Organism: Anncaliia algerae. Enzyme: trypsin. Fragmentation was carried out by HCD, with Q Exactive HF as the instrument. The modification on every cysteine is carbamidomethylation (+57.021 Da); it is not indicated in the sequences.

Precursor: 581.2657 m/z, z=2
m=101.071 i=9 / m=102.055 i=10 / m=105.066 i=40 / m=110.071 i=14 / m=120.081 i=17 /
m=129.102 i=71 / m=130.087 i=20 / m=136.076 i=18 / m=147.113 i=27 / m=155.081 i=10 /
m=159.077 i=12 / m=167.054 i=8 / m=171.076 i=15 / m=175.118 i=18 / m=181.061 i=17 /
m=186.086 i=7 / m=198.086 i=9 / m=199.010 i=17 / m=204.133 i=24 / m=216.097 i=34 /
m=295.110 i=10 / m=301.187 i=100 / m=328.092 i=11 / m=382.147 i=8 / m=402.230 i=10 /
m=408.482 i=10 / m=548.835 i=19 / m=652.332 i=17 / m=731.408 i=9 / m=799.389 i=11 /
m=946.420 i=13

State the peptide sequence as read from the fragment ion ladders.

The precursor is at m/z 581.2657, its charge is 2+, and its neutral mass is 1160.517 Da.

Starting from water plus a proton (19.018), the y series reads from the C-terminus:
y1 147.113: +128.095 = K
y2 204.133: +57.020 = G
y3 301.187: +97.054 = P
y4 402.230: +101.043 = T
y6 652.332: +250.102 = perhaps S + Y (order unknown)
y7 799.389: +147.057 = F
y8 946.420: +147.031 = M(+15.99)
Subtract the last y ion from the whole peptide (MH+): 215.10 = perhaps N + T, or Q + S (order unknown)

Result: {215.10}M[Oxidation]F{250.102}TPGK, incomplete where a mass is shown.

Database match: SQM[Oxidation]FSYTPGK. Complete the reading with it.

215.10: SQ, 215.091 by calculation
250.102: SY, 250.095 by calculation
The peptide's calculated mass is 1160.517 Da.

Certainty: 0.99
Fragment ions:
101.071,immonium Q
120.081,immonium F
129.102,y1-H2O
130.087,y1-NH3
136.076,immonium Y
147.113,y1
155.081,internal-PG
198.086,b2-H2O
204.133,y2
216.097,b2
295.110,internal-M[Oxidation]F
301.187,y3
402.230,y4
652.332,y6
799.389,y7
946.420,y8